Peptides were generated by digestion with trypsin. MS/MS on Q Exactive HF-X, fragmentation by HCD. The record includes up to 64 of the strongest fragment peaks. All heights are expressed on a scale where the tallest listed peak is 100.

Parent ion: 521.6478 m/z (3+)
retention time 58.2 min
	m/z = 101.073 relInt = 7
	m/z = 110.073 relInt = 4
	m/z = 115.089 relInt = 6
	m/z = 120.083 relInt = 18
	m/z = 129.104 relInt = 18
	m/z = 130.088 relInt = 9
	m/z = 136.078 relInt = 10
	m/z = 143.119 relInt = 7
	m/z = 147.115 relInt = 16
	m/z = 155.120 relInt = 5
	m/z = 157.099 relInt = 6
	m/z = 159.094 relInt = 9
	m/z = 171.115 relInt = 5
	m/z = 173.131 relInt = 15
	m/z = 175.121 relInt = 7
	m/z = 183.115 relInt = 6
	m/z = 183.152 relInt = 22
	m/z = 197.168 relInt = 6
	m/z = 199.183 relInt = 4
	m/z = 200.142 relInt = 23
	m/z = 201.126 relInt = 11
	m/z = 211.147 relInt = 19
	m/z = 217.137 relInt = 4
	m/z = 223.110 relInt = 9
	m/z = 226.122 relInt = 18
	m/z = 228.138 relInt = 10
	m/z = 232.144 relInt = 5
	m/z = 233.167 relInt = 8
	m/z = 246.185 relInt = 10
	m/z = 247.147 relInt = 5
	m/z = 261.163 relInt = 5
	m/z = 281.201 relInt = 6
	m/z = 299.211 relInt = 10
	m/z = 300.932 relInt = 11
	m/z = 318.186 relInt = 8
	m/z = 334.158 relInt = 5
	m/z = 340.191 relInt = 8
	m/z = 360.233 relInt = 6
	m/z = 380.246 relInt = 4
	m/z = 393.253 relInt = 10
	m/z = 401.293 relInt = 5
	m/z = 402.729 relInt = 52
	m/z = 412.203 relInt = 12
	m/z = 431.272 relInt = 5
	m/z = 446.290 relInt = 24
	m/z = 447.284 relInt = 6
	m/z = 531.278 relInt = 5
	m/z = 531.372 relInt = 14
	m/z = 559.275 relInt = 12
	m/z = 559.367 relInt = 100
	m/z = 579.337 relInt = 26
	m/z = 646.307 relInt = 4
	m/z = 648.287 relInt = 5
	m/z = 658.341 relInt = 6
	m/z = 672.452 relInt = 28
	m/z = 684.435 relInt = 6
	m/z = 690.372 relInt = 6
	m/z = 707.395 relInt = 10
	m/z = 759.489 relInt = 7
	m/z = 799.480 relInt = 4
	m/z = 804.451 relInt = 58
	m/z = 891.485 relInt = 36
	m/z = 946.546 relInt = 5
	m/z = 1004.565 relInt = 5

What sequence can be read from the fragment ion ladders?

The precursor ion at m/z 521.6478 carries charge 3+, so its neutral mass is 1561.922 Da.

y series read C-terminus first; origin at water plus a proton (19.018):
y1 147.115: +128.097 = K
y2 246.185: +99.070 = V
y3 393.253: +147.068 = F
y4 579.337: +186.084 = W
y5 707.395: +128.058 = Q
y6 804.451: +97.056 = P
y7 891.485: +87.034 = S
y8 1004.565: +113.080 = L/I
The last y ion falls 558.36 short of MH+, which corresponds to a stretch of undetermined residues

b ions read from the N-terminal end; the starting point is a proton (1.007):
b2 200.142: +199.135 = a gap that may be A + K (this step gives no order)
b3 299.211: +99.069 = V
b5 559.367: +260.156 = a gap that may be F + L/I (this step gives no order)
b6 672.452: +113.085 = L/I
b7 759.489: +87.037 = S

Partial sequence: {199.135}V{260.156}LSPQWFVK. L is written for L/I.

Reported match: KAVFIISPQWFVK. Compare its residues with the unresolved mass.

199.135: KA, 199.132 by calculation
260.156: FI, 260.152 by calculation
Its calculated mass is 1561.902 Da, and the precursor gives 1561.922.

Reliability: 99%
Fragment ions: 559.367 b5; 804.451 y6; 402.729 y6^2+; 891.485 y7; 672.452 b6; 579.337 y4; 200.142 b2; 226.122 internal-PQ; 129.104 y1-18; 120.083 Imm-F; 147.115 y1; 173.131 internal-IS-28; 531.372 a5; 559.275 internal-PQWF; 412.203 internal-PQW; 201.126 internal-IS; 393.253 y3; 707.395 y5; 299.211 b3; 246.185 y2; 130.088 y1-17; 159.094 Imm-W; 318.186 internal-AVF; 233.167 internal-FI-28; 759.489 b7; 101.073 Imm-Q; 143.119 internal-AV-28; 658.341 internal-PQWFV; 183.115 b2-17; 281.201 b3-18; 690.372 y5-17; 360.233 internal-VFI; 247.147 internal-VF; 334.158 internal-WF; 431.272 internal-AVFI; 171.115 internal-AV; 261.163 internal-FI; 1004.565 y8; 380.246 b7^2+